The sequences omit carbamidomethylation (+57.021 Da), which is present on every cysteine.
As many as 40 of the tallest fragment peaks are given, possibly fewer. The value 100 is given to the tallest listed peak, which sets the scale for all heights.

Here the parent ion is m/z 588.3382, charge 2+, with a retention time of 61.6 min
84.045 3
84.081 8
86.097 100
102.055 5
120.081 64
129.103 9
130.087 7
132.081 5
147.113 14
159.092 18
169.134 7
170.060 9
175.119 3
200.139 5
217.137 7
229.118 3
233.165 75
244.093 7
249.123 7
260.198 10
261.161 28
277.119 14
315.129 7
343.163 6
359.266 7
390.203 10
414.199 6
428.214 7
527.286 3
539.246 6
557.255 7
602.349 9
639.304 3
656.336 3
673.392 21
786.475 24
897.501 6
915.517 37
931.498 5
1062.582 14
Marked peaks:
m/z 147.113: y1 +K
m/z 260.198: y2 +L
m/z 359.266: y3 +V
m/z 602.349: y5 +NE
m/z 673.392: y6 +A
m/z 786.475: y7 +L
m/z 915.517: y8 +E
m/z 1062.582: y9 +F
m/z 261.161: b2 +IF
m/z 390.203: b3 +E
m/z 129.103: y1-H2O
m/z 130.087: y1-NH3
m/z 897.501: y8-H2O
m/z 233.165: a2
m/z 229.118: EV internal
m/z 244.093: NE internal
m/z 249.123: FE-CO internal
m/z 277.119: FE internal
m/z 315.129: ANE internal
m/z 343.163: NEV internal
m/z 414.199: ANEV internal
m/z 428.214: ELAN internal
m/z 84.045: Imm-E-H2O
m/z 84.081: Imm-K-NH3
m/z 86.097: Imm-L/I
m/z 102.055: Imm-E
m/z 120.081: Imm-F
Candidate: IFELANEVLK, near certain, 99%
Elemental formula: C55H90N12O16
Monoisotopic mass: 1174.6598 Da
Explained intensity: 86%
Cleavages seen: 8 of 9

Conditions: The sample material stems from Drosophila melanogaster. Recorded for this sample: material: flight muscle. Digested with trypsin. How were the spectra acquired? On Q Exactive HF, using HCD.